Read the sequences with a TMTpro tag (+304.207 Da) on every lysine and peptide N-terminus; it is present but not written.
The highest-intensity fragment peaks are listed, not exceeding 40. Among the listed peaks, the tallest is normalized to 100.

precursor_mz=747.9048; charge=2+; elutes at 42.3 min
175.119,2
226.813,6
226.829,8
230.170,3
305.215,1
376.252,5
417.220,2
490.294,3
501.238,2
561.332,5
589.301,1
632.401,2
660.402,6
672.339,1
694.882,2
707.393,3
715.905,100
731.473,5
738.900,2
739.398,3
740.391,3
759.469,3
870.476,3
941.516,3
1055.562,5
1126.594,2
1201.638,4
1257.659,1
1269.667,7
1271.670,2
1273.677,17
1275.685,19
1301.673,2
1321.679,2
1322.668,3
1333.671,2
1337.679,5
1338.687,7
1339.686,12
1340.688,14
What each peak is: y(1) 175.119 | cleaved tag 305.215 | b(1) 376.252 | y(5) 417.220 | b(2) 490.294 | y(6)-17 501.238 | b(3) 561.332 | y(7) 589.301 | a(4) 632.401 | b(4) 660.402 | y(8)-64 672.339 | parent-64^2 715.905 | a(5) 731.473 | parent-18^2 738.900 | parent-17^2 739.398 | b(5) 759.469 | y(10)-64 870.476 | y(11)-64 941.516 | y(12)-64 1055.562
Ranking:
1) ANAVVM(ox)ATGGAGR 90%
Modified residues: oxidation on M6 | Chemical formula: C55[13C]7H108N18[15N]2O20S | Calculated mass: 1493.7945 Da | Intensity explained: 55% | Backbone bonds with an ion: 8 of 12 | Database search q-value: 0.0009 | Neutral mass: 1493.795 Da | Order not fixed by the main ion series: A7-T8, G9-G12

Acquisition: Proteins were subjected to digestion with trypsin. Instrument of acquisition: Orbitrap Fusion Lumos.